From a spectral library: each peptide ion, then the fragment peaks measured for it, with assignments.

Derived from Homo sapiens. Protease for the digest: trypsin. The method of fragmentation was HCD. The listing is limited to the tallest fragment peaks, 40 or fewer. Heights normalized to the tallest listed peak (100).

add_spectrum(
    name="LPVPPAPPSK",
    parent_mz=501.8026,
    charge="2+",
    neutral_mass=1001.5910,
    masses=[120.08, 129.10, 136.08, 143.12, 147.11, 169.13, 183.15, 197.13, 211.14, 244.17, 266.15, 276.14, 292.20, 298.67, 300.15, 310.21, 327.70, 331.20, 347.20, 396.74, 407.27, 410.24, 428.25, 445.26, 472.29, 499.29, 547.29, 565.30, 575.36, 596.34, 657.36, 672.41, 675.38, 693.39, 728.40, 792.46, 889.51],
    heights=[6, 4, 3, 1, 3, 11, 15, 11, 36, 2, 2, 2, 2, 4, 2, 15, 1, 2, 64, 2, 2, 2, 19, 3, 2, 2, 2, 5, 2, 15, 3, 2, 4, 100, 3, 13, 5],
    ann=["", "y1-H2O", "", "", "y1", "internal-PV-CO", "a2", "internal-PV", "b2", "", "internal-PPA", "", "b3-H2O", "y6^2+", "", "b3", "", "y3", "y7^2+", "y8^2+", "b4", "y4-H2O", "y4", "y9^2+", "", "y5", "internal-PPAPPS", "", "b6", "y6", "", "b7", "y7-H2O", "y7", "", "y8", "y9"]
)
Estimated probability: 0.99

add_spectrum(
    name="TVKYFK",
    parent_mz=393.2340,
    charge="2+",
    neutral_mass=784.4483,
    masses=[120.08, 128.11, 129.09, 129.10, 129.11, 130.09, 130.16, 136.08, 147.11, 149.02, 151.03, 155.12, 167.03, 173.13, 201.12, 231.15, 247.15, 274.16, 275.14, 276.17, 283.15, 284.01, 284.66, 292.17, 294.18, 305.99, 308.97, 311.14, 313.03, 421.23, 439.24, 457.25, 467.23, 474.28, 492.29, 567.33, 585.34, 639.37, 684.41, 701.83],
    heights=[1, 4, 2, 47, 2, 10, 16, 2, 13, 56, 4, 2, 5, 100, 11, 7, 2, 2, 1, 10, 6, 4, 1, 5, 21, 6, 12, 2, 5, 6, 9, 27, 2, 2, 5, 16, 32, 1, 1, 1],
    ann=["imm(F)", "", "", "y1-H2O", "", "y1-NH3", "", "imm(Y)", "y1", "", "", "", "", "a2", "b2", "", "", "", "", "y2-H2O", "internal-YF-CO", "", "y4-NH3^2+", "internal-KY", "y2", "", "", "internal-YF", "", "", "y3-H2O", "y3", "", "b4-H2O", "b4", "y4-H2O", "y4", "", "y5", ""]
)
Estimated probability: 0.99

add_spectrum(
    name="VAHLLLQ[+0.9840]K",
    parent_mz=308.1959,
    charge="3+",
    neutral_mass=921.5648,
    masses=[110.07, 129.10, 130.09, 136.09, 147.11, 164.08, 166.06, 181.11, 192.08, 199.18, 209.10, 215.14, 222.12, 223.16, 227.18, 240.13, 243.13, 251.15, 258.15, 266.98, 276.16, 294.18, 304.18, 322.19, 340.26, 346.22, 356.22, 364.24, 376.24, 376.74, 389.24, 392.23, 407.28, 421.26, 435.27, 477.32, 502.33, 548.36, 606.36, 615.41],
    heights=[52, 53, 42, 19, 47, 6, 17, 24, 39, 18, 100, 6, 6, 9, 24, 17, 10, 18, 38, 5, 27, 5, 6, 50, 6, 8, 5, 7, 7, 10, 27, 5, 6, 7, 16, 6, 23, 9, 5, 40],
    ann=["imm(H)", "y1-H2O", "y1-NH3", "", "y1", "", "", "", "", "", "", "", "", "", "", "", "", "", "y2-H2O", "", "y2", "", "", "internal-AHL", "internal-LLL", "", "internal-LLQ[+0.9840]", "internal-HLL", "", "y6^2+", "y3", "", "", "b4", "internal-AHLL", "internal-HLLL", "y4", "", "", "y5"]
)
Estimated probability: 0.99

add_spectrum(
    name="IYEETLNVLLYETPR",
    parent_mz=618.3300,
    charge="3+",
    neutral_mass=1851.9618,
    masses=[120.08, 129.10, 136.08, 175.12, 199.11, 199.18, 227.18, 249.16, 255.15, 272.17, 273.03, 277.15, 284.01, 284.12, 305.16, 315.04, 329.19, 355.20, 373.22, 383.19, 488.29, 496.99, 502.27, 507.98, 636.29, 637.33, 658.40, 665.33, 671.42, 742.46, 748.71, 768.43, 778.41, 855.55, 863.41, 864.42, 891.50, 927.44, 962.49, 1124.15],
    heights=[7, 5, 30, 8, 8, 17, 7, 21, 8, 8, 21, 9, 5, 10, 5, 17, 5, 8, 27, 10, 20, 20, 33, 5, 9, 5, 8, 100, 6, 16, 17, 5, 94, 23, 22, 6, 19, 6, 9, 5],
    ann=["", "", "imm(Y)", "y1", "internal-TP", "internal-LL-CO", "internal-LL", "a2", "y2-NH3", "y2", "", "b2", "", "", "", "", "", "", "y3", "", "", "", "y4", "", "b5", "", "", "y5", "", "", "", "", "y6", "", "b7", "", "y7", "", "b8", ""]
)
Estimated probability: 0.99